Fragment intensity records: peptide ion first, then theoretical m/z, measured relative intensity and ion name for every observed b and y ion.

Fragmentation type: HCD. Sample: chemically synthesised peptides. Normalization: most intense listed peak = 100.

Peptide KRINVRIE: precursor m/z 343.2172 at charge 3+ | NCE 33
743.441:20% = y6
630.357:45% = y5
611.399:16% = b5
516.314:68% = y4
450.275:100% = y7^2
417.246:65% = y3
398.287:13% = b3
285.203:9% = b2
261.145:13% = y2
209.126:21% = y3^2
199.647:5% = b3^2
148.060:39% = y1

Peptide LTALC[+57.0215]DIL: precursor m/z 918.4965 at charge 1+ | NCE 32
787.402:22% = b7
674.318:95% = b6
559.291:17% = b5
520.244:17% = y4
399.260:71% = b4
286.176:100% = b3
245.186:12% = y2
215.139:27% = b2

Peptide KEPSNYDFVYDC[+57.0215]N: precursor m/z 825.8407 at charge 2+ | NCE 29
1358.590:13% = b11
1243.563:18% = b10
1080.500:59% = b9
981.431:29% = b8
834.363:22% = b7
817.319:5% = y6
719.336:11% = b6
679.799:1% = b11^2
670.250:7% = y5
622.285:3% = b10^2
571.182:30% = y4
556.273:6% = b5
540.753:4% = b9^2
491.219:6% = b8^2
442.230:4% = b4
417.685:2% = b7^2
408.118:32% = y3
293.091:100% = y2
258.145:8% = b2
133.061:31% = y1

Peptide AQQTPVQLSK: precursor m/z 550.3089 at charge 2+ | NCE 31
953.505:6% = b9
900.515:75% = y8
866.473:3% = b8
772.456:62% = y7
671.409:100% = y6
574.356:4% = y5
475.287:15% = y4
429.209:8% = b4
347.229:13% = y3
336.208:13% = y6^2
328.162:14% = b3
234.145:17% = y2
200.103:79% = b2
147.113:23% = y1

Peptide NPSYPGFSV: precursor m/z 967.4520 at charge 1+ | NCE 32
853.409:3% = y8
669.324:13% = y6
506.261:100% = y5
462.198:4% = b4
409.208:2% = y4
352.187:6% = y3
299.135:9% = b3
212.103:29% = b2
205.118:5% = y2

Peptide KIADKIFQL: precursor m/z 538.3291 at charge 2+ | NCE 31
947.556:37% = y8
944.556:3% = b8
834.472:100% = y7
816.498:29% = b7
763.435:19% = y6
669.429:16% = b6
648.408:8% = y5
556.345:10% = b5
520.313:6% = y4
472.782:10% = b8^2
428.250:62% = b4
408.753:5% = b7^2
407.229:10% = y3
313.223:8% = b3
260.160:13% = y2
242.186:13% = b2
132.102:13% = y1

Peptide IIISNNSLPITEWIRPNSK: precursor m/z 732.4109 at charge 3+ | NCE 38
1540.848:4% = y13
1453.816:6% = y12
1340.732:100% = y11
1243.679:10% = y10
1130.595:30% = y9
1029.548:12% = y8
900.505:18% = y7
727.412:3% = y12^2
714.426:11% = y6
670.870:26% = y11^2
622.343:2% = y10^2
601.342:13% = y5
565.801:6% = y9^2
445.241:13% = y4
227.175:45% = b2
147.113:6% = y1

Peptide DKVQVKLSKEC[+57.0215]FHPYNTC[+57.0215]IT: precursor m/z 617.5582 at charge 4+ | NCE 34
1118.038:3% = b18^2
1038.023:8% = b17^2
987.499:9% = b16^2
930.477:7% = b15^2
848.946:3% = b14^2
811.504:3% = b7
800.419:34% = b13^2
745.694:3% = b18^3
731.890:2% = b12^2
692.351:22% = b17^3
658.668:38% = b16^3
620.654:14% = b15^3
578.340:5% = b10^2
570.325:11% = b5
566.299:4% = b14^3
533.949:16% = b13^3
513.819:7% = b9^2
471.256:6% = b4
406.255:3% = b7^2
343.198:21% = b3
244.129:31% = b2
233.150:16% = y2
120.066:100% = y1

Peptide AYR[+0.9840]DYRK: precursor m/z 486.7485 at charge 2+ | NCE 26
901.453:1% = y6
826.384:5% = b6
738.389:46% = y5
581.304:100% = y4
507.220:1% = b4
466.277:41% = y3
451.230:32% = y6^2
413.696:1% = b6^2
392.193:7% = b3
369.698:27% = y5^2
303.214:3% = y2
235.108:40% = b2
147.113:5% = y1

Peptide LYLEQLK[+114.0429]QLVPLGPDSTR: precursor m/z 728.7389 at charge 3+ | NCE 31
1342.773:3% = b10
1243.704:2% = b9
1182.648:1% = y11
1130.620:4% = b8
1054.589:2% = y10
1002.562:2% = b7
954.531:2% = y16^2
941.505:6% = y9
842.437:100% = y8
760.424:6% = b6
745.384:7% = y7
671.890:1% = b10^2
647.340:5% = b5
632.300:20% = y6
622.356:3% = b9^2
575.278:6% = y5
565.814:4% = b8^2
519.281:3% = b4
471.256:2% = y9^2
421.722:27% = y8^2
390.239:4% = b3
363.199:4% = y3
288.143:1% = y5^2
277.155:15% = b2
175.119:1% = y1

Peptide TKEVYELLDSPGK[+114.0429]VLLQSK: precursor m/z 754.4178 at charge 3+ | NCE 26
1398.795:6% = y12
1285.711:20% = y11
1178.594:22% = b10
1170.684:16% = y10
1091.562:29% = b9
1083.652:39% = y9
1016.552:65% = y17^2
1014.554:4% = b17^2
986.599:19% = y8
976.535:15% = b8
952.030:29% = y16^2
950.525:10% = b16^2
929.578:5% = y7
902.496:33% = y15^2
893.983:13% = b15^2
863.451:33% = b7
837.441:8% = b14^2
820.965:15% = y14^2
787.907:7% = b13^2
756.443:18% = y13^2
750.367:16% = b6
699.901:14% = y12^2
687.440:33% = y6
643.359:12% = y11^2
621.324:14% = b5
589.801:4% = b10^2
588.372:30% = y5
585.846:56% = y10^2
546.285:4% = b9^2
542.330:100% = y9^2
493.803:3% = y8^2
475.287:26% = y4
465.293:4% = y7^2
458.261:23% = b4
362.203:20% = y3
359.193:22% = b3
234.145:24% = y2
230.150:45% = b2
147.113:6% = y1

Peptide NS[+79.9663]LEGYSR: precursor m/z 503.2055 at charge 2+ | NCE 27
891.361:3% = y7
724.362:22% = y6
611.278:100% = y5
524.175:2% = b4
482.236:82% = y4
425.214:9% = y3
395.133:2% = b3
362.685:2% = y6^2
306.143:1% = y5^2
282.049:10% = b2
262.151:12% = y2
175.119:4% = y1